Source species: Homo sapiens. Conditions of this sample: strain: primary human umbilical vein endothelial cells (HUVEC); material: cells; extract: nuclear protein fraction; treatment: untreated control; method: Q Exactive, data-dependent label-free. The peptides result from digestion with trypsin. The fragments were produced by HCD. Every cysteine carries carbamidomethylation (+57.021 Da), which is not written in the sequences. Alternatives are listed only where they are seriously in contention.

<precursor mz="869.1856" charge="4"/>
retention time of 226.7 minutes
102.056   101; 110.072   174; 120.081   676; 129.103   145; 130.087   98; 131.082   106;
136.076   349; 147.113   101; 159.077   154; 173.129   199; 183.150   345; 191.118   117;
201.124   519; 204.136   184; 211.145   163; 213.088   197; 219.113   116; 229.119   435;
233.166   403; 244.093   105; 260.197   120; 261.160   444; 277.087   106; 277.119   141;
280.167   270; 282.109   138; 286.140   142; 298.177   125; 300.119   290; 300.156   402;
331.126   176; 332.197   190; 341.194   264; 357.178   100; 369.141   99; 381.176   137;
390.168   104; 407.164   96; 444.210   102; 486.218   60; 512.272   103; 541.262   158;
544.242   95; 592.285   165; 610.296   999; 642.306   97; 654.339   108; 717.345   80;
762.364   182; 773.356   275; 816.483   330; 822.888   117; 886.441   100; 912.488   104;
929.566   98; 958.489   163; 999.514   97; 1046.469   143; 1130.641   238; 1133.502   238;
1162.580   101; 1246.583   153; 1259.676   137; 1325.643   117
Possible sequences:
* VTTAM(ox)ELITPISAGDLLSPDSVLSCLYPGDHGK | 0.90
Modified residues: oxidation on M5
Chemical formula: C151H245N37O52S2
Calculated mass: 3472.7106 Da
Explained intensity: 51%
Backbone bonds with an ion: 12 of 32
Organism: Homo sapiens
Observed mass: 3472.713 Da
Order not shown by the fragments: V1-T2, T3-L7, I8-S18, P19-V22, P28-D30
Interpreted peaks: 147.113 -> y1+ +K, 204.136 -> y2+ +G, 341.194 -> y3+ +H, 610.296 -> y6+ +PGD, 773.356 -> y7+ +Y, 886.441 -> y8+ +L, 1046.469 -> y9+ +C, 1133.502 -> y10+ +S, 1246.583 -> y11+ +L, 822.888 -> y15++, 201.124 -> b2+ +VT, 762.364 -> b7+, 129.103 -> y1-H2O+, 130.087 -> y1-NH3+, 592.285 -> y6-H2O+, 958.489 -> b9-H2O+, 173.129 -> a2+, 244.093 -> internal-AGD, 280.167 -> internal-PIS-H2O, 282.109 -> internal-SPD-H2O, 286.140 -> internal-GDL, 298.177 -> internal-PIS, 300.119 -> internal-SPD, 331.126 -> internal-SAGD, 357.178 -> internal-AGDL, 390.168 -> internal-M(ox)EL, 407.164 -> internal-PGDH, 512.272 -> internal-PDSVL, 541.262 -> internal-PISAGD, 102.056 -> imm. E, 110.072 -> imm. H, 136.076 -> imm. Y